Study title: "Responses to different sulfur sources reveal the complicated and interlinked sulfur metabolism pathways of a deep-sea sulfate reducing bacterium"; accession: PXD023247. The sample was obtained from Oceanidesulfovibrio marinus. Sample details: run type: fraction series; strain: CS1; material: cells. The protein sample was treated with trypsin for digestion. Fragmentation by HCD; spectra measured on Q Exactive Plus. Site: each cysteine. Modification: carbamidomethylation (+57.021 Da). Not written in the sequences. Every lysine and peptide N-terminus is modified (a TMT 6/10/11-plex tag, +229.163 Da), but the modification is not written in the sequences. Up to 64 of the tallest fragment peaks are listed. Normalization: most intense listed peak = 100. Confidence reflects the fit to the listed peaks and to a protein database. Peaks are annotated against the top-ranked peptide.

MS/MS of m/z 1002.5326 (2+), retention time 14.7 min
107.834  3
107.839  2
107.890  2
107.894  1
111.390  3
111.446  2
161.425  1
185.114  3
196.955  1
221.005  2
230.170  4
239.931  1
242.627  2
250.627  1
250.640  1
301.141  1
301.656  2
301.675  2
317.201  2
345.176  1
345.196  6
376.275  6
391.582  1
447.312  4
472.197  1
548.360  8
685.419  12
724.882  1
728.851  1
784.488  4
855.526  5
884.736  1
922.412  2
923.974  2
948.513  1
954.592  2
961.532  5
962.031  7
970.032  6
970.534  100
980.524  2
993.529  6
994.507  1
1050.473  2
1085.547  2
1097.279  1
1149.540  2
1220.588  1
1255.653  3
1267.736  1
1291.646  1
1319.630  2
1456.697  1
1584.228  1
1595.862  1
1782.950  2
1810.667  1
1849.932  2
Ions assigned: 230.17 -> cleaved tag, 317.20 -> a1+, 345.20 -> b1+, 376.28 -> y1+, 447.31 -> y2+, 548.36 -> y3+, 685.42 -> y4+, 728.85 -> b12++, 784.49 -> y5+, 855.53 -> y6+, 922.41 -> b7+, 954.59 -> y7+, 970.53 -> precursor-CH4SO++, 993.53 -> precursor-H2O++, 1050.47 -> b8+, 1085.55 -> b9-CH4SO+, 1149.54 -> b9+, 1220.59 -> b10+, 1255.65 -> b11-CH4SO+, 1267.74 -> y10+, 1291.65 -> a11+, 1319.63 -> b11+, 1456.70 -> b12+, 1595.86 -> y14-CH4SO+
Possible identities:
1. DGSM(ox)TGQQVAVHTAK (confident, 99%)
PTMs: oxidation on M4
Share of listed intensity explained: 72%
Measured neutral mass: 2003.051 Da
Stretches of unproven order: G2-T5, G6-Q7